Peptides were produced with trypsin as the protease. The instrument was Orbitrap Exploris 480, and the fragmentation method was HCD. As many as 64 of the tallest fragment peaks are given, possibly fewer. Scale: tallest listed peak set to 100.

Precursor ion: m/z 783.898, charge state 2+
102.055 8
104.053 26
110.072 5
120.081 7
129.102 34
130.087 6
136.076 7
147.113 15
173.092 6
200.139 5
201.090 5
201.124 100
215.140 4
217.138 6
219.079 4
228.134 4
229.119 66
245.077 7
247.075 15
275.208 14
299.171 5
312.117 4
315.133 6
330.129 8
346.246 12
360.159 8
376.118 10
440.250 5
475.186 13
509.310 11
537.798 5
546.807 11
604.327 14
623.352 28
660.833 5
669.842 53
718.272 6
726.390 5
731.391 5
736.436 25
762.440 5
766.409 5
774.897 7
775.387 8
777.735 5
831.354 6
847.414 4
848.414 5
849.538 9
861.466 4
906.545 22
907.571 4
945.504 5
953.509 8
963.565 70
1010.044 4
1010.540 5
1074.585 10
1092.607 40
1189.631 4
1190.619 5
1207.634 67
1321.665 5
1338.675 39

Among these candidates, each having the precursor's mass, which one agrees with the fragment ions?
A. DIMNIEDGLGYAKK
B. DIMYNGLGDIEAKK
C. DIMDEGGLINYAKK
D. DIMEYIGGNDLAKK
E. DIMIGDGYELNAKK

Candidate C: DIMDEGGLINYAKK.

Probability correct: 99%
Peak labels: imm. E 102.055 | imm. M 104.053 | y(1)-H2O 129.102 | y(1)-NH3 130.087 | imm. Y 136.076 | y(1) 147.113 | internal-AK 200.139 | a(2) 201.124 | internal-MD-CO 219.079 | internal-IN 228.134 | b(2) 229.119 | internal-DE 245.077 | internal-MD 247.075 | y(2) 275.208 | y(3) 346.246 | b(3) 360.159 | internal-MDE 376.118 | b(4) 475.186 | y(4) 509.310 | y(10)-H2O^2 537.798 | y(10)^2 546.807 | y(11)^2 604.327 | y(5) 623.352 | y(12)-H2O^2 660.833 | y(12)^2 669.842 | b(7) 718.272 | y(6) 736.436 | precursor-H2O^2 774.897 | precursor-NH3^2 775.387 | b(8) 831.354 | y(8) 906.545 | y(9) 963.565 | y(10) 1092.607 | y(11)-H2O 1189.631 | y(11) 1207.634 | y(12) 1338.675